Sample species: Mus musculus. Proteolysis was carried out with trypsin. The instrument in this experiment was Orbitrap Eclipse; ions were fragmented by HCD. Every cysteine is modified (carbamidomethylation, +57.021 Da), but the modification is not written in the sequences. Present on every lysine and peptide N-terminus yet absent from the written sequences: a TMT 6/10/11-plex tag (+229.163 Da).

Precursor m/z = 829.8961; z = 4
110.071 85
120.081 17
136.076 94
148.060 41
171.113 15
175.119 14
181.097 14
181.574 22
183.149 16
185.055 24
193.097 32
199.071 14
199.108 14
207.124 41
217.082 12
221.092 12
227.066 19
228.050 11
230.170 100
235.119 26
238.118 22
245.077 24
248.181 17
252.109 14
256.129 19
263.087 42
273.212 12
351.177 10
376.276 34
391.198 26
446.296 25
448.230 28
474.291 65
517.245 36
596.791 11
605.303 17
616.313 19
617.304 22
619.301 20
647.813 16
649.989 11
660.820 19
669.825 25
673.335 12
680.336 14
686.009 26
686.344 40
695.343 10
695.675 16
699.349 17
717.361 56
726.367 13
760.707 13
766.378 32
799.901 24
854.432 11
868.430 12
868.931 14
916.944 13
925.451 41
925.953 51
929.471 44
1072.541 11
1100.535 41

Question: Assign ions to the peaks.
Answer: {"y1 +E": 148.060, "y2 +D": 263.087, "b2 +PF": 474.291, "b6": 929.471, "b8 +GN": 1100.535, "b9++ +H": 619.301, "b10++ +T": 669.825, "b11++ +L": 726.367, "b12++ +F": 799.901, "b13++ +H": 868.430, "b14++ +N": 925.451, "b14+++": 617.304, "b16+++ +PH": 695.343, "b18+++ +VN": 766.378, "y2-H2O": 245.077, "b10-H2O++": 660.820, "b11-H2O++": 717.361, "b14-NH3++": 916.944, "a2": 446.296, "a8": 1072.541, "int PT-CO": 171.113, "int PT-H2O": 181.097, "int GY-CO": 193.097, "int PT": 199.108, "int PH-CO": 207.124, "int GY": 221.092, "int PH": 235.119, "int PTG-H2O": 238.118, "int NH": 252.109, "int PTG": 256.129, "int HVN": 351.177, "int NPHV": 448.230, "imm. H": 110.071, "imm. F": 120.081, "imm. Y": 136.076, "cleaved tag": 230.170, "b16+++ iso1": 695.675, "b13++ iso1": 868.931, "b14++ iso1": 925.953}

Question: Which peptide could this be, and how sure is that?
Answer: PFPWGDGNHTLFHNPHVNPLPTGYEDE
Probability correct: 0.99

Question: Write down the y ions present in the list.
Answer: y1 and y2.